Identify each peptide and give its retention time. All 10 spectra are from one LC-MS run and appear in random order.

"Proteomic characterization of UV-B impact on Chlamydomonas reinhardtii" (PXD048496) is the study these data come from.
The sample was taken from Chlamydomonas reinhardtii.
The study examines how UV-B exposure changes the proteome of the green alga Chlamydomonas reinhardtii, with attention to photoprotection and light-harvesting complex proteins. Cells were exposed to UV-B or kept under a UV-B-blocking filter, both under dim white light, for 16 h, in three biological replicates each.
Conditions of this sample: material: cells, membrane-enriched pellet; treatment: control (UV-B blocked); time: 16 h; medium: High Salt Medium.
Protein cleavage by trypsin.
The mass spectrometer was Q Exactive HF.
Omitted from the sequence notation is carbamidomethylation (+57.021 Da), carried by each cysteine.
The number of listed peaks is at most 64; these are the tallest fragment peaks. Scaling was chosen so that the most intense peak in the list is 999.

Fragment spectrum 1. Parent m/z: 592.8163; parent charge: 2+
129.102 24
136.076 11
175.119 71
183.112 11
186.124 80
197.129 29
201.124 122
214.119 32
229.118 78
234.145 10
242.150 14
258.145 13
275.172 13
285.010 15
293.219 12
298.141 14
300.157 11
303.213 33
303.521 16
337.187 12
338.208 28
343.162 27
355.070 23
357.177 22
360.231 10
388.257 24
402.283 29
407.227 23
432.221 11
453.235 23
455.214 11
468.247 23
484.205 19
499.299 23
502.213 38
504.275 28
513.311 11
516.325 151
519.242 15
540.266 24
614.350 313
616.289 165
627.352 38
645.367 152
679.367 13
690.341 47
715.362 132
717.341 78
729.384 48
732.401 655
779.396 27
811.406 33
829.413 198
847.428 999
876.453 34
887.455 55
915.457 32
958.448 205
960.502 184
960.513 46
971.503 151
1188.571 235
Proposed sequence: [-17.0265]-QLLDSENVKR - 0.99
Ions assigned: 847.428 = y7, 732.401 = y6, 829.413 = y7-H2O, 645.367 = y5, 516.325 = y4, 201.124 = internal-LD-CO, 186.124 = internal-NV-CO, 229.118 = internal-LD, 175.119 = y1, 960.513 = y8, 627.352 = y5-H2O, 303.213 = y2, 214.119 = internal-NV, 197.129 = a2, 402.283 = y3, 338.208 = b3, 343.162 = internal-ENV, 540.266 = b5, 499.299 = y4-NH3, 453.235 = b4
Recorded at 19.1 min

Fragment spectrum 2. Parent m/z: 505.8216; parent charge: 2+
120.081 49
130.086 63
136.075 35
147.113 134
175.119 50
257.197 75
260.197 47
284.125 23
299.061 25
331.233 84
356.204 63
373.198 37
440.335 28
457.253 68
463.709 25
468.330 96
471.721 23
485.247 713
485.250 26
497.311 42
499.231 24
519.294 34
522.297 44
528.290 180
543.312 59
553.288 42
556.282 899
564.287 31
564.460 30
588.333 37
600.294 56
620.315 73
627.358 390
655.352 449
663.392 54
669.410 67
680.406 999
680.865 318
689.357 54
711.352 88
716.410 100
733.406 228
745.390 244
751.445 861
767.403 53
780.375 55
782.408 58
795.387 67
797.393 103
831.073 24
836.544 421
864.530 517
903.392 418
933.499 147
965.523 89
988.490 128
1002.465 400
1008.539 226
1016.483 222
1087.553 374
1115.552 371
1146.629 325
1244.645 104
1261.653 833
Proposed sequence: RLVVPDALK - 0.95
Ions assigned: 680.406 = b6, 751.445 = b7, 864.530 = b8, 147.113 = y1, 468.330 = b4, 331.233 = y3, 130.086 = y1-NH3, 543.312 = y5, 260.197 = y2, 497.311 = parent-NH3++, 440.335 = a4, 284.125 = internal-PDA
Recorded at 21.3 min

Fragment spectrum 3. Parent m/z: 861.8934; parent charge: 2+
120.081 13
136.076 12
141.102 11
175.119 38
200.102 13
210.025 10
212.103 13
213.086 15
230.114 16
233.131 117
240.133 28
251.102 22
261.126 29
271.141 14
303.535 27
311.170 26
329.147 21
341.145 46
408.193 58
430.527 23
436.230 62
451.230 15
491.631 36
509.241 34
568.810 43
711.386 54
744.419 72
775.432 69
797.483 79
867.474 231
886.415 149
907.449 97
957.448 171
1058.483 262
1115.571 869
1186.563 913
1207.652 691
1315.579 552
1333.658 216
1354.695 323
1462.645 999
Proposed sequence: M[+15.9949]IFEGATAYCTLSSR - 0.99
Ions assigned: 1462.645 = y13, 1186.563 = y11, 1315.579 = y12, 1058.483 = y9, 957.448 = y8, 886.415 = y7, 233.131 = a2, 408.193 = b3, 175.119 = y1, 261.126 = b2, 230.114 = internal-GAT, 212.103 = internal-GAT-H2O, 120.081 = F immonium, 136.076 = Y immonium
Recorded at 39.0 min

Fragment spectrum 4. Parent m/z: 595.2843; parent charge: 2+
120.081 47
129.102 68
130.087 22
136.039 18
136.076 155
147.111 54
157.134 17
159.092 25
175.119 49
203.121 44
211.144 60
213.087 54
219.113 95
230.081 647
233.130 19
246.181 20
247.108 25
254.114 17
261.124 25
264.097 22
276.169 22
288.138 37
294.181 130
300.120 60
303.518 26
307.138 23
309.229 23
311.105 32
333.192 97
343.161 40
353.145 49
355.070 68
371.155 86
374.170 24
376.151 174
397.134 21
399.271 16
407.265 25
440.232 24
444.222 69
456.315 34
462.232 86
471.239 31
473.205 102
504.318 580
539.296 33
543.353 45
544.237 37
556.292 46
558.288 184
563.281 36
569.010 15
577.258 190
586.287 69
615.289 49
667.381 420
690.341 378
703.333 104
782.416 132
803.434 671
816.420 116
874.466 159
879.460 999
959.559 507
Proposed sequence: YM[+15.9949]PDYPLFK - 0.99
Ions assigned: 879.460 = y7, 504.318 = y4, 667.381 = y5, 376.151 = internal-PDY, 136.076 = Y immonium, 294.181 = y2, 473.205 = internal-PDYP, 586.287 = internal-PDYPL, 129.102 = y1-H2O, 147.111 = y1, 120.081 = F immonium, 563.281 = parent-CH4SO++, 311.105 = b2, 247.108 = b2-CH4SO, 407.265 = y3, 440.232 = y7++, 130.087 = y1-NH3, 276.169 = y2-H2O
Recorded at 41.4 min

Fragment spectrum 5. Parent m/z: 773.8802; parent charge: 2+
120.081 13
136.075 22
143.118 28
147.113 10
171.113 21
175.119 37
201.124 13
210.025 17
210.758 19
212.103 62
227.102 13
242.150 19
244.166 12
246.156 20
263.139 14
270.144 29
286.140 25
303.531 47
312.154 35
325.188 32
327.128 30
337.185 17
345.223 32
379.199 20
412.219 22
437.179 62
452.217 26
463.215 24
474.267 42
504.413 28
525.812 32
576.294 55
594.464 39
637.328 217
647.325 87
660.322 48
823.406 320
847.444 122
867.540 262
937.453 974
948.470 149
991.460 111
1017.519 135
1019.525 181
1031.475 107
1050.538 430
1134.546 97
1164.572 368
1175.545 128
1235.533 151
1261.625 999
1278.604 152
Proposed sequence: AVDPNINWYEVAR - 0.90
Ions assigned: 1261.625 = y10, 937.453 = y7, 1050.538 = y8, 1164.572 = y9, 823.406 = y6, 637.328 = y5, 212.103 = internal-PN, 474.267 = y4, 175.119 = y1, 312.154 = internal-VDP, 325.188 = internal-PNI, 345.223 = y3, 327.128 = internal-DPN, 143.118 = a2, 286.140 = b3, 463.215 = internal-YEVA, 136.075 = Y immonium, 171.113 = b2, 246.156 = y2
Recorded at 52.5 min

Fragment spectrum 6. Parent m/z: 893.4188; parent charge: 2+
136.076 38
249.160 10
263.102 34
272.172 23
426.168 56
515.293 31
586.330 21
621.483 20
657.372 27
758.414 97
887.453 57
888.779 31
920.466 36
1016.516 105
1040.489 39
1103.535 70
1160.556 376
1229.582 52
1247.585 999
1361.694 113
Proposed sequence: FDYLSGSEETAAGSVPR - 0.99
Ions assigned: 1247.585 = y13, 1160.556 = y12, 758.414 = y8, 1103.535 = y11, 887.453 = y9, 426.168 = b3, 1229.582 = y13-H2O, 136.076 = Y immonium, 263.102 = b2, 515.293 = y5, 657.372 = y7, 272.172 = y2, 586.330 = y6
Recorded at 36.8 min

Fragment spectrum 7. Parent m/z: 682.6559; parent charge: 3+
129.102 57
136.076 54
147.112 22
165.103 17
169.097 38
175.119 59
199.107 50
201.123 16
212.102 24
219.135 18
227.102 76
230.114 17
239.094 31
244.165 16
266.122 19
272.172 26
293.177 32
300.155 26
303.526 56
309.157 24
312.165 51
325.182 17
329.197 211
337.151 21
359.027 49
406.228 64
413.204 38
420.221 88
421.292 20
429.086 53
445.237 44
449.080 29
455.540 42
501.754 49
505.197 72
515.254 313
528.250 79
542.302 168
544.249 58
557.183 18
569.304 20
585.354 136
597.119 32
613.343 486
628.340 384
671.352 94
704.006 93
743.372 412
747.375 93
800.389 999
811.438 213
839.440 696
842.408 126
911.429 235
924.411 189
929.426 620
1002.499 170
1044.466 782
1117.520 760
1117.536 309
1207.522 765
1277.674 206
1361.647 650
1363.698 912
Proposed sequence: RKQEAPEYDEGDLGEGPR - 0.99
Ions assigned: 800.389 = y8, 1044.466 = y10, 1207.522 = y11, 1117.520 = b9, 839.440 = b7, 929.426 = y9, 613.343 = b5, 743.372 = y7, 628.340 = y6, 515.254 = y5, 911.429 = y9-H2O, 811.438 = a7, 329.197 = y3, 1002.499 = b8, 542.302 = b4, 420.221 = b7++, 227.102 = internal-PE, 505.197 = internal-PEYD, 175.119 = y1, 136.076 = Y immonium, 312.165 = y3-NH3, 199.107 = internal-PE-CO, 501.754 = b8++, 169.097 = internal-AP, 300.155 = internal-LGE, 272.172 = y2, 165.103 = y3++
Recorded at 12.9 min

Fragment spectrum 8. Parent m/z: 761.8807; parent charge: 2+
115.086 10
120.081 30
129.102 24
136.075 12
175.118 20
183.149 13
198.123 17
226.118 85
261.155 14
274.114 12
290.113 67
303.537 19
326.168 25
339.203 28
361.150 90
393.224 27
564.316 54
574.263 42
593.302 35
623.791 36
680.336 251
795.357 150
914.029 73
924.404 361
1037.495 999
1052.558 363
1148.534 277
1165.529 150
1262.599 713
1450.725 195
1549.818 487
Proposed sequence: LFPQLEDSAEFAR - 0.99
Ions assigned: 1037.495 = y9, 1262.599 = y11, 924.404 = y8, 1148.534 = y10-NH3, 680.336 = y6, 795.357 = y7, 1165.529 = y10, 226.118 = internal-PQ, 574.263 = y10-H2O++, 593.302 = y5, 120.081 = F immonium, 339.203 = internal-PQL, 393.224 = y3, 175.118 = y1, 198.123 = internal-PQ-CO, 261.155 = b2
Recorded at 57.4 min

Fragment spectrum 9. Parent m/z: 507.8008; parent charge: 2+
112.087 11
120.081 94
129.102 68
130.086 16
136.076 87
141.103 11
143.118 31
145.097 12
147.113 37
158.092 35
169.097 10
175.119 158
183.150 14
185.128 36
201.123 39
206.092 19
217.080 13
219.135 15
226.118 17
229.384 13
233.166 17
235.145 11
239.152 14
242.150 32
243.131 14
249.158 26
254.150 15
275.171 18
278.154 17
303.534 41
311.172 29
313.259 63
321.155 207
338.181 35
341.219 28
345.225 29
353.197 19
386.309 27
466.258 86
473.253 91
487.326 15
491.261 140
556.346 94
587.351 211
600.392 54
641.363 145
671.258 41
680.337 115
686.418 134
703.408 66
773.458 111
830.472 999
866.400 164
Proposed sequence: ALGSVLEAVR - 0.99
Ions assigned: 830.472 = y8, 587.351 = y5, 175.119 = y1, 686.418 = y6, 773.458 = y7, 185.128 = b2, 158.092 = y1-NH3, 242.150 = b3, 311.172 = b4-H2O, 345.225 = y3, 112.087 = R-NH3 immonium
Recorded at 37.6 min

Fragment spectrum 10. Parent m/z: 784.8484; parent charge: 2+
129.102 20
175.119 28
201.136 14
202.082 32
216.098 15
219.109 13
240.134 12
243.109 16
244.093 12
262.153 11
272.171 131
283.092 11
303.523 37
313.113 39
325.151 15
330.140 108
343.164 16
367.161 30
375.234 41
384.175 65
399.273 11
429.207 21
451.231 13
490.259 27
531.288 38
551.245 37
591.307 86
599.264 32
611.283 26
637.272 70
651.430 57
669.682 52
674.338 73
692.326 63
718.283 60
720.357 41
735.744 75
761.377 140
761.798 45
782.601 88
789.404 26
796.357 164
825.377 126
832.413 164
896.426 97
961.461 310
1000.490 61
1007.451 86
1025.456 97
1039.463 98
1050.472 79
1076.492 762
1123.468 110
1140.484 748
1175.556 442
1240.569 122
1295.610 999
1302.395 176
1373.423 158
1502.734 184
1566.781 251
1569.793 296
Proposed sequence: SNQVDEASM[+15.9949]TDLSR - 0.99
Ions assigned: 1076.492 = y10-CH4SO, 1140.484 = y10, 1175.556 = y11-CH4SO, 961.461 = y9-CH4SO, 832.413 = y8-CH4SO, 761.377 = y7-CH4SO, 825.377 = y7, 1123.468 = y10-NH3, 330.140 = b3, 1025.456 = y9, 591.307 = y5, 1007.451 = y9-H2O, 375.234 = y3, 313.113 = b3-NH3, 202.082 = b2, 175.119 = y1, 490.259 = y4, 429.207 = b4, 343.164 = internal-QVD, 262.153 = y2
Recorded at 12.7 min